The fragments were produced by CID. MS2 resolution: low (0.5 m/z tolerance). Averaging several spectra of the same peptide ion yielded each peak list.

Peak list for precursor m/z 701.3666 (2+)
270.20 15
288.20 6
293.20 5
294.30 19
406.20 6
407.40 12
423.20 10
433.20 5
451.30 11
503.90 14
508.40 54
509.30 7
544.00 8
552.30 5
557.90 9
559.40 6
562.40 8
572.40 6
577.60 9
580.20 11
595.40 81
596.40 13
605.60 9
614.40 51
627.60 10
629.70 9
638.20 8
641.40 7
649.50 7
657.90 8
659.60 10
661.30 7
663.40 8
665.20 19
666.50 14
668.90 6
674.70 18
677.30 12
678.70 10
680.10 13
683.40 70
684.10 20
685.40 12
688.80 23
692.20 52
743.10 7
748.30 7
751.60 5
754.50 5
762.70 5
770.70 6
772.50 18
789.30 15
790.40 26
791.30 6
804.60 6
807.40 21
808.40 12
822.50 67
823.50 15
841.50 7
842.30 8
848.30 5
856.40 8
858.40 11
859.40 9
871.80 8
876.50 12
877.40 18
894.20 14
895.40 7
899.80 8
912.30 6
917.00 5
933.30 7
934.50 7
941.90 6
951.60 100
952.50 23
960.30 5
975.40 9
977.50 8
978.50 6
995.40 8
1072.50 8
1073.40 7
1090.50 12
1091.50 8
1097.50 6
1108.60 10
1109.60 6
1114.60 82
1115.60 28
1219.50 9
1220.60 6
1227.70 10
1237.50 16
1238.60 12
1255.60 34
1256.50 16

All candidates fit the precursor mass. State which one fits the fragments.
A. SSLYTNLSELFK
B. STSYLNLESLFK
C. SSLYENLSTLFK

Candidate C, SSLYENLSTLFK. Ion matches (b and y): 15 for A, 8 for B and 19 for C.

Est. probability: 99%
Matched peaks: 270.20 is b3-H2O+, 288.20 is b3+, 294.30 is y2+, 407.40 is y3+, 423.20 is a4+, 433.20 is b4-H2O+, 451.30 is b4+, 508.40 is y4+, 509.30 is y4+ isotope, 552.30 is a5+, 557.90 is y9++, 562.40 is b5-H2O+, 580.20 is b5+, 595.40 is y5+, 596.40 is y5+ isotope, 614.40 is y10++, 657.90 is y11++, 677.30 is b6-NH3+, 692.20 is prec-H2O++, 790.40 is b7-NH3+, 791.30 is b7-NH3+ isotope, 807.40 is b7+, 808.40 is b7+ isotope, 822.50 is y7+, 823.50 is y7+ isotope, 876.50 is b8-H2O+, 877.40 is b8-NH3+, 951.60 is y8+, 952.50 is y8+ isotope, 977.50 is b9-H2O+, 995.40 is b9+, 1090.50 is b10-H2O+, 1097.50 is y9-NH3+, 1108.60 is b10+, 1109.60 is b10+ isotope, 1114.60 is y9+, 1115.60 is y9+ isotope, 1227.70 is y10+, 1255.60 is b11+, 1256.50 is b11+ isotope